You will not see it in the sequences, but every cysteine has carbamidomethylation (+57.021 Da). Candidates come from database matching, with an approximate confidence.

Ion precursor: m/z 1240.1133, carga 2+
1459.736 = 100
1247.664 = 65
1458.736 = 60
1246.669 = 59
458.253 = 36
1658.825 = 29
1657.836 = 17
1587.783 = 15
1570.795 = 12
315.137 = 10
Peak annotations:
m/z 458.25: y3
m/z 1246.67: y10
m/z 1247.66: y10 13C
m/z 1458.74: y12
m/z 1459.74: y12 13C
m/z 1657.84: y14
Putative IDs:
* TYESDLLAQPDPTTFQTLPWR | weak
Observed mass: 2478.212 Da

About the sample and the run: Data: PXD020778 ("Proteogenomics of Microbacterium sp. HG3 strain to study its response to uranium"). Source species: Microbacterium sp. Experimental condition: strain: HG3. Digestion enzyme: trypsin. The experiment used Q Exactive HF as its mass spectrometer.